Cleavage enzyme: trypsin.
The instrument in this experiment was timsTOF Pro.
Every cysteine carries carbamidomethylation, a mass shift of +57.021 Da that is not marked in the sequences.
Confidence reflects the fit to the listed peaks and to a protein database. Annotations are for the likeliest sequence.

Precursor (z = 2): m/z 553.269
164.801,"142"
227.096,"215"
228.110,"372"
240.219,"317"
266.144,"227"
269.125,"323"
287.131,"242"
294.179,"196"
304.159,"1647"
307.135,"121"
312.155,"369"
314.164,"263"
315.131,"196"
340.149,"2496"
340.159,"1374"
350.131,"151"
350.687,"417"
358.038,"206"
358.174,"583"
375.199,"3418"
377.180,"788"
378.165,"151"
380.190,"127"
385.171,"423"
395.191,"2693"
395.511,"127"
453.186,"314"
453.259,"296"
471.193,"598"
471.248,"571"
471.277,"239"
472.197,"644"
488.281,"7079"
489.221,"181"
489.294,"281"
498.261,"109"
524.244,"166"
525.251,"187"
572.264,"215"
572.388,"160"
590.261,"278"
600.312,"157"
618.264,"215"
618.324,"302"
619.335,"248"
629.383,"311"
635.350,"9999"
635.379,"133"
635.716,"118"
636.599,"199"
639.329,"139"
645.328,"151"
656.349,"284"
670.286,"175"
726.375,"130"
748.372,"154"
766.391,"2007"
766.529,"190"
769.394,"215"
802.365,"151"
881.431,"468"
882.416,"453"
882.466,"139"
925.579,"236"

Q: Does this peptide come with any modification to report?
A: Yes, the peptide has cyclisation to pyroglutamate on the N-terminus.

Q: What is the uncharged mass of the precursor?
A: 1104.523 Da = 2 × (m/z − 1.00728).

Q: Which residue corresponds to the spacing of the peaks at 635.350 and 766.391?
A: Spacing 131.041 -> methionine (M), residue mass 131.040.

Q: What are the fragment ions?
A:
y2: 304.16
y3: 375.20
y4: 488.28
y5: 635.35
y6: 766.39
y7: 881.43
b3: 340.15
b4: 471.19
b5: 618.26
b7: 802.37
y2-NH3: 287.13
y3-NH3: 358.17
y4-NH3: 471.25
y5-NH3: 618.32
y6-H2O: 748.37
b4-H2O: 453.19
a3: 312.16
a5: 590.26

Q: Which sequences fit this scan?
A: {"[Gln->pyro-Glu]-QLDMFLAER": "very high"}

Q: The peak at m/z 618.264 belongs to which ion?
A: m/z 618.264 is b5: the first 5 residues (QLDMF), charge 1+.